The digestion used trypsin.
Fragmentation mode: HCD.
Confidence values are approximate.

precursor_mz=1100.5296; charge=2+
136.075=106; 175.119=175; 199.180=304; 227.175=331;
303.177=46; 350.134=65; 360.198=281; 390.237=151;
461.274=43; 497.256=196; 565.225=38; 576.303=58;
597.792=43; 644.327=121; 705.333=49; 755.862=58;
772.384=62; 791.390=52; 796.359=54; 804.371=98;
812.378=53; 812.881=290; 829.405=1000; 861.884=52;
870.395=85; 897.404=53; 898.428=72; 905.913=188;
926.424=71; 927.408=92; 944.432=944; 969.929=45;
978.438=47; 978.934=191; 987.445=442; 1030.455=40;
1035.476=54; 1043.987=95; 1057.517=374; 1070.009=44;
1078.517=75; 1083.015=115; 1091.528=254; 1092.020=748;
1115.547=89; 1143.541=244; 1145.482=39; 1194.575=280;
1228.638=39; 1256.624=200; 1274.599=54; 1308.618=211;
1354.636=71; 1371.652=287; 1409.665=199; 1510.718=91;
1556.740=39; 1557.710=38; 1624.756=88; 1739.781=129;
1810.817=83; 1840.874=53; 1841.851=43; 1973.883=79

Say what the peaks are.
y1+ +R 175.119
y2+ +Q 303.177
y3+ +G 360.198
y4+ +H 497.256
y5+ +F 644.327
y6+ +Q 772.384
y7+ +G 829.405
y8+ +D 944.432
y9+ +L 1057.517
y10+ +H 1194.575
y10++ 597.792
y11+ +N 1308.618
y12+ +T 1409.665
y12++ 705.333
y13+ +T 1510.718
y13++ 755.862
y14+ +N 1624.756
y14++ 812.881
y15+ +D 1739.781
y15++ 870.395
y16+ +A 1810.817
y16++ 905.913
y17+ +Y 1973.883
y17++ 987.445
y18++ +I 1043.987
b2+ +II 227.175
b3+ +Y 390.237
b4+ +A 461.274
b5+ +D 576.303
b7+ +NT 791.390
b10+ +TNH 1143.541
b11+ +L 1256.624
b12+ +D 1371.652
b14+ +GQ 1556.740
b16+ +FH 1840.874
y7-NH3+ 812.378
y8-H2O+ 926.424
y8-NH3+ 927.408
y14-NH3++ 804.371
y15-NH3++ 861.884
y16-NH3++ 897.404
y17-H2O++ 978.438
y17-NH3++ 978.934
y18-NH3++ 1035.476
b12-NH3+ 1354.636
a2+ 199.180
a10+ 1115.547
a11+ 1228.638
precursor-H2O++ 1091.528
precursor-NH3++ 1092.020
internal-YAD 350.134
immonium Y 136.075

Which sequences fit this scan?
IIYADNTTNHLDGQFHGQR
Assignment confidence: 99%